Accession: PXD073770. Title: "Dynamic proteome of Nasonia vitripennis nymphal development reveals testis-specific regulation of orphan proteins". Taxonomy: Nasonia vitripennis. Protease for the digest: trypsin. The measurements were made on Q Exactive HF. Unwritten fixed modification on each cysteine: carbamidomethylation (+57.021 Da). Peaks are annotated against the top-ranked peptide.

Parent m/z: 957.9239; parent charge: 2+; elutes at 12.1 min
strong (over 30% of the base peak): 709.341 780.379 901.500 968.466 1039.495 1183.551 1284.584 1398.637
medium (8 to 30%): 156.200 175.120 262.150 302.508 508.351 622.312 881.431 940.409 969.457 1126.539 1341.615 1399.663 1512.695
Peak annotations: y(1) at 175.120, y(2) at 262.150, y(6) at 622.312, y(7) at 709.341, y(8) at 780.379, y(9) at 881.431, y(10) at 968.466, y(11) at 1039.495, y(12) at 1126.539, y(13) at 1183.551, y(14) at 1284.584, y(15) at 1341.615, y(16) at 1398.637, y(17) at 1512.695
Sequence: SNSNNGGTGSASTASSSSVSR
Assignment confidence: 0.99
Monoisotopic mass: 1913.8311 Da; Precursor mass error: +1.1 ppm; Share of listed intensity explained: 78%; Backbone bonds with an ion: 14 of 20; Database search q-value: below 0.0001; Protein match: Ubiquitin-like protein 7 (100123285, A0A7M7H9U3); Protein positions: 275-295; Protein's organism: Nasonia vitripennis; Neutral mass: 1913.833 Da